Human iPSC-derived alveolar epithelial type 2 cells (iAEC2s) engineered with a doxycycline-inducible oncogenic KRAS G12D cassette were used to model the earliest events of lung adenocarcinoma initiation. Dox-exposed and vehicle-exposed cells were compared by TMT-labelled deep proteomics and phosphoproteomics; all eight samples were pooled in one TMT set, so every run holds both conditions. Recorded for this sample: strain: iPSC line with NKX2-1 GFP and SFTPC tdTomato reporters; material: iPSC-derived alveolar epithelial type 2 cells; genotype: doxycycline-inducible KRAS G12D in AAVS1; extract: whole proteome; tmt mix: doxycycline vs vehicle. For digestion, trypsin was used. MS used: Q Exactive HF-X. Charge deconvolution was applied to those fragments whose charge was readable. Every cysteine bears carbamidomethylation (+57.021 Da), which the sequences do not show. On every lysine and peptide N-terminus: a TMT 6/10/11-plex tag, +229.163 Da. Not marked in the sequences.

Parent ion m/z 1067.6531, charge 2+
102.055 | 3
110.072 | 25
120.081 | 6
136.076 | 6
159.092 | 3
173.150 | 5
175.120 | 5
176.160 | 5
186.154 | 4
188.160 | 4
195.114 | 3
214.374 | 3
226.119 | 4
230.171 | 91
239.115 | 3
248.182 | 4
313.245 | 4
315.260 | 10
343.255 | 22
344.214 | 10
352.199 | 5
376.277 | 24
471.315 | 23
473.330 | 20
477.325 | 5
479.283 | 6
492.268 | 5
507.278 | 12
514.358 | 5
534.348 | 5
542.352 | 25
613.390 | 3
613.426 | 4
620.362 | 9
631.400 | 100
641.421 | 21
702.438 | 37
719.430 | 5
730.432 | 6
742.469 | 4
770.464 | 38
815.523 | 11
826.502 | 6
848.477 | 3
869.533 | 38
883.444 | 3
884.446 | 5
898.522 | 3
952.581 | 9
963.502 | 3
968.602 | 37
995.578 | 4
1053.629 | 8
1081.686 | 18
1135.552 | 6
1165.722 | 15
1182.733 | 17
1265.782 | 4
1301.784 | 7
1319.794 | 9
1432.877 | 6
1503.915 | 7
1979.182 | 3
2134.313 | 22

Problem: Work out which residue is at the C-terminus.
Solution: Lysine, i.e. K.

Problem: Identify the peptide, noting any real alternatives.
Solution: LQAVEVVITHLAPGTK
Confidence in the match: 0.99

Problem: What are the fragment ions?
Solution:
- 376.277: y1+ +K
- 477.325: y2+ +T
- 534.348: y3+ +G
- 631.400: y4+ +P
- 702.438: y5+ +A
- 815.523: y6+ +L
- 952.581: y7+ +H
- 1053.629: y8+ +T
- 1265.782: y10+ +VI
- 343.255: b1+ +L
- 471.315: b2+ +Q
- 542.352: b3+ +A
- 641.421: b4+ +V
- 770.464: b5+ +E
- 869.533: b6+ +V
- 968.602: b7+ +V
- 1081.686: b8+ +I
- 1182.733: b9+ +T
- 1319.794: b10+ +H
- 1432.877: b11+ +L
- 1503.915: b12+ +A
- 613.390: y4-H2O+
- 1301.784: b10-H2O+
- 315.260: a1+
- 514.358: a3+
- 613.426: a4+
- 742.469: a5+
- 2134.313: precursor+
- 226.119: int APG
- 239.115: int TH
- 352.199: int ITH
- 102.055: imm(E)
- 110.072: imm(H)
- 230.171: whole tag

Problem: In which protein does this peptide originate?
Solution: Calcium-regulated heat-stable protein 1 (CARHSP1, Q9Y2V2), residues 121 to 136.